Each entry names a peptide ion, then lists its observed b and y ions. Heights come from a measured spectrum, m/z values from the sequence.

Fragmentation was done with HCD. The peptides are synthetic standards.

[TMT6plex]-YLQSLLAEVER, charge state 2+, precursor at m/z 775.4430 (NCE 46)
```text
175.119/1.00 y1+,
304.162/0.13 y2+,
393.234/0.71 b1+,
403.230/0.29 y3+,
506.318/0.35 b2+,
532.273/0.05 y4+,
603.310/0.11 y5+,
634.376/0.33 b3+,
716.394/0.08 y6+,
721.408/0.64 b4+,
829.478/0.08 y7+,
834.492/0.37 b5+,
916.510/0.06 y8+,
947.576/0.14 b6+,
1018.613/0.07 b7+,
1044.568/0.06 y9+,
1157.652/0.06 y10+
```

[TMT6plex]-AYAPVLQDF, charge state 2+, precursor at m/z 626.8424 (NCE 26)
```text
166.086/0.08 y1+,
281.113/0.08 y2+,
409.172/0.05 y3+,
464.271/0.03 b2+,
522.256/0.03 y4+,
535.308/0.22 b3+,
632.361/0.02 b4+,
718.377/0.02 y6+,
731.429/1.00 b5+,
844.513/0.51 b6+,
972.572/0.19 b7+,
1087.599/0.05 b8+
```

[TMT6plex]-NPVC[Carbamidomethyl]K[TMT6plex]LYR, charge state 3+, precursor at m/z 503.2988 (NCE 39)
```text
175.119/0.63 y1+,
338.182/0.07 y2+,
344.213/1.00 b1+,
404.766/0.03 y4++,
441.266/0.07 b2+,
451.266/0.05 y3+,
484.781/0.06 y5++,
529.315/0.63 b5++,
534.315/0.04 y6++,
540.334/0.14 b3+,
582.842/0.91 y7++,
585.857/0.43 b6++,
667.389/0.29 b7++,
700.365/0.04 b4+,
808.524/0.03 y4+,
968.555/0.05 y5+,
1067.623/0.02 y6+,
1164.676/0.05 y7+
```

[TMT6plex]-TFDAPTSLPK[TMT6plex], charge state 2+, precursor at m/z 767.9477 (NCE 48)
```text
331.218/0.35 b1+,
376.276/0.23 y1+,
473.328/0.81 y2+,
478.286/0.13 b2+,
586.413/0.04 y3+,
593.313/1.00 b3+,
664.350/0.21 b4+,
673.445/0.03 y4+,
761.403/0.02 b5+,
774.492/0.01 y5+,
862.451/0.04 b6+,
871.545/0.02 y6+,
949.483/0.03 b7+
```

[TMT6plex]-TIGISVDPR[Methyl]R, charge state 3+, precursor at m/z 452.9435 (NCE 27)
```text
175.119/0.03 y1+,
221.648/1.00 y3++,
442.288/0.02 y3+,
444.302/0.01 b2+,
501.323/0.03 b3+,
614.407/0.02 b4+,
701.440/0.01 b5+,
915.535/0.16 b7+
```

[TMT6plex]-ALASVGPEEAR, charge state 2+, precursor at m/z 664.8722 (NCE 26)
```text
175.119/0.24 y1+,
246.156/1.00 y2+,
301.207/0.34 b1+,
375.199/0.24 y3+,
414.291/0.33 b2+,
485.328/0.29 b3+,
572.361/0.19 b4+,
601.294/0.10 y5+,
658.315/0.25 y6+,
671.429/0.39 b5+,
728.450/0.28 b6+,
757.384/0.13 y7+,
844.416/0.25 y8+,
915.453/0.36 y9+,
954.546/0.28 b8+,
1028.537/0.36 y10+,
1083.588/0.77 b9+,
1154.625/0.17 b10+
```

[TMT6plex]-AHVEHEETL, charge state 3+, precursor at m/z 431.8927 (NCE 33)
```text
132.102/0.38 y1+,
219.637/0.14 b2++,
233.150/0.19 y2+,
269.171/0.05 b3++,
301.207/0.09 b1+,
333.692/0.12 b4++,
402.222/1.00 b5++,
438.266/0.35 b2+,
466.743/0.81 b6++,
531.264/0.59 b7++,
537.335/0.21 b3+,
581.788/0.13 b8++,
666.377/0.60 b4+,
803.436/0.08 b5+
```